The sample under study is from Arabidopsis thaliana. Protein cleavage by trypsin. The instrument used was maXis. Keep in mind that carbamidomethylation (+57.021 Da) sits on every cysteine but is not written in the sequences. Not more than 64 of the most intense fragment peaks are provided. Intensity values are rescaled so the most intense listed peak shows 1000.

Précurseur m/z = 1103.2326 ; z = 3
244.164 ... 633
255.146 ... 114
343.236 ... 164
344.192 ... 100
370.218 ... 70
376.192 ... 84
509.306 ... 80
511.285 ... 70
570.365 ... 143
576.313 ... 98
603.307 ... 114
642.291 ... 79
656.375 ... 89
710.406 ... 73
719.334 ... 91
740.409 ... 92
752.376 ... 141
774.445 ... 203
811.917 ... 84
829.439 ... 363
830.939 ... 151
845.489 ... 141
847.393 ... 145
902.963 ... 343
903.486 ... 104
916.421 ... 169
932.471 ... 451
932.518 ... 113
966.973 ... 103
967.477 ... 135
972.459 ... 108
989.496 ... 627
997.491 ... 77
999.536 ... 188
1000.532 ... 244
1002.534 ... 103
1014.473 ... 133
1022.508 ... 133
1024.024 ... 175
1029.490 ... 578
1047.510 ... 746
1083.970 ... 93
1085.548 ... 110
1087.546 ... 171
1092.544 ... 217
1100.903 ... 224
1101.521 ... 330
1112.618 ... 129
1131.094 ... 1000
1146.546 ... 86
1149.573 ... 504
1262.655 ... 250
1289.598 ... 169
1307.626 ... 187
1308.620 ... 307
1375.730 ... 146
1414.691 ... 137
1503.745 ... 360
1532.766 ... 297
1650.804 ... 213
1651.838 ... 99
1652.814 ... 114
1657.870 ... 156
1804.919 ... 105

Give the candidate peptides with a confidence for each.
TLNEGGFQSIPYPVFPGGAIIGCSAGFLNVPK
Estimated confidence: firm, 99%
Competing matches: n/a

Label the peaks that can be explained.
244.16 is y2, 343.24 is y3, 509.31 is int(PGGAII), 570.37 is y5, 719.33 is b7, 774.45 is y7, 829.44 is y17++, 845.49 is y8, 847.39 is b8, 902.96 is y18++, 916.42 is b9-H2O, 932.52 is y9, 1029.49 is b10-H2O, 1047.51 is b10, 1092.54 is y10, 1131.09 is y22++, 1149.57 is y11, 1262.66 is y12, 1289.60 is b12-H2O, 1307.63 is b12, 1375.73 is y13, 1503.75 is b14, 1650.80 is b15, 1657.87 is y17

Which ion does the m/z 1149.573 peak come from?
The ion y11 gives the peak at m/z 1149.573; it corresponds to the last 11 residues (GCSAGFLNVPK), charge 1+.